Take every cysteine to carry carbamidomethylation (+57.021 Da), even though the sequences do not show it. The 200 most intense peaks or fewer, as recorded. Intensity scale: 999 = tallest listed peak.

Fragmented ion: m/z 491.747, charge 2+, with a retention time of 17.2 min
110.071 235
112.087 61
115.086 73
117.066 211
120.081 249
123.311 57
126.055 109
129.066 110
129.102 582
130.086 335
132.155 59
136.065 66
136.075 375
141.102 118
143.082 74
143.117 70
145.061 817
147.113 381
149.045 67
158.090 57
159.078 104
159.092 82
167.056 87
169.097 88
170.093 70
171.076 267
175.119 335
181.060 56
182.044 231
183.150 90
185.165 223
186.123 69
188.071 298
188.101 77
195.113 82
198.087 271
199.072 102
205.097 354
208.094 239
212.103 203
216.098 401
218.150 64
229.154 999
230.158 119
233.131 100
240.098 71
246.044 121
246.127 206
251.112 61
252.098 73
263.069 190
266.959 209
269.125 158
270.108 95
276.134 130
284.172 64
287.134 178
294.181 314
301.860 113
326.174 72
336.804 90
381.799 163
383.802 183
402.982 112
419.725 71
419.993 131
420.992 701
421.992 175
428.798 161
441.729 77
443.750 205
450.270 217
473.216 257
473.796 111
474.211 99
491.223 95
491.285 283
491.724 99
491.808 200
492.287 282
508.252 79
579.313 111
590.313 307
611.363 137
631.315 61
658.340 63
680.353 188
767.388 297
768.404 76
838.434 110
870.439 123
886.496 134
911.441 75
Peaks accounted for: [(147.11, "y1"), (294.18, "y2"), (450.27, "y4"), (579.31, "y5"), (680.35, "y6"), (767.39, "y7"), (838.43, "y8"), (145.06, "b2"), (216.10, "b3"), (129.10, "y1-H2O"), (130.09, "y1-NH3"), (198.09, "b3-H2O"), (117.07, "a2"), (188.10, "a3"), (120.08, "imm F")]
Sequence: SGASTEGVFK (0.99)
Mods: none; Molecular formula: C42H67N11O16; Theoretical neutral mass: 981.4767 Da; Bonds covered: 7 of 9; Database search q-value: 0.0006; Measured neutral mass: 981.479 Da

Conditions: The enzyme used for digestion was trypsin. Instrument: Q Exactive (fragmentation by HCD).